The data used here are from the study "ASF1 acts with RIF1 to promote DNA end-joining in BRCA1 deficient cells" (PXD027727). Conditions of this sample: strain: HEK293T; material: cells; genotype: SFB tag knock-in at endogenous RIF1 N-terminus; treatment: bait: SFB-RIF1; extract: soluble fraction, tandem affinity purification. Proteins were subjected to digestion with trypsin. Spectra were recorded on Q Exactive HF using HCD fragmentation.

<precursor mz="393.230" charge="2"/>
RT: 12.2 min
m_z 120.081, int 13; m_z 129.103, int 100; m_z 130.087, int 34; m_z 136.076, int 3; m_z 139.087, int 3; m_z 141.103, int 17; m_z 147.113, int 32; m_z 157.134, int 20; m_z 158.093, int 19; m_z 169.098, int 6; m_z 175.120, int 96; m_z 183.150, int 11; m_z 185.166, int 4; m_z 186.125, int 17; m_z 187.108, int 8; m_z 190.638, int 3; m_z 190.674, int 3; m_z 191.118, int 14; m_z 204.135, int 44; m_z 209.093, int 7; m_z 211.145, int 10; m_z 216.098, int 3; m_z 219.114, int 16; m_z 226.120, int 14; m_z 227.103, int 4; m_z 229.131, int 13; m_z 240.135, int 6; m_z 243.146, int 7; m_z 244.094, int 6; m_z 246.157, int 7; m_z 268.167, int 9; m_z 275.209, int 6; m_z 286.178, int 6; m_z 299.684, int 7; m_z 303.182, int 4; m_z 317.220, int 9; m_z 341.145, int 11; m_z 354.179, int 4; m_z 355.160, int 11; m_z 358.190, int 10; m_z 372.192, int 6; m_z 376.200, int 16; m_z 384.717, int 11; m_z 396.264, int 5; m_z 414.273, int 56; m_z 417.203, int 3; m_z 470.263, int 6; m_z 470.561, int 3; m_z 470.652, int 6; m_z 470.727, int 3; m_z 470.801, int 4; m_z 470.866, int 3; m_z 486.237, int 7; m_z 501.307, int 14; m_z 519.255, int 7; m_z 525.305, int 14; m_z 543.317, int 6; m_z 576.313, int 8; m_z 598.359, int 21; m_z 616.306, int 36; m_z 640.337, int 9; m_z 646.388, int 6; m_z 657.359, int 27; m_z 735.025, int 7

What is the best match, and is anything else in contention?
KNEPLGK (99%)

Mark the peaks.
y(1)-H2O 129.103; y(1)-NH3 130.087; y(1) 147.113; y(2)-H2O 186.125; y(2)-NH3 187.108; y(2) 204.135; b(2)-NH3 226.120; b(2) 243.146; int. PLG 268.167; y(3) 317.220; int. NEP 341.145; b(3)-H2O 354.179; b(3)-NH3 355.160; b(3) 372.192; parent-NH3(2+) 384.717; y(4)-H2O 396.264; y(4) 414.273; y(5)-H2O 525.305; y(5) 543.317; y(6)-NH3 640.337; y(6) 657.359

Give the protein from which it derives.
Telomere-associated protein RIF1 (RIF1, Q5UIP0), residues 793 to 799.

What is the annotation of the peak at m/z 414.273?
The ion y(4) accounts for m/z 414.273: the last 4 residues (PLGK), charge 1+.

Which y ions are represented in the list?
y1, y2, y3, y4, y5 and y6.

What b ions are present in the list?
b2 and b3.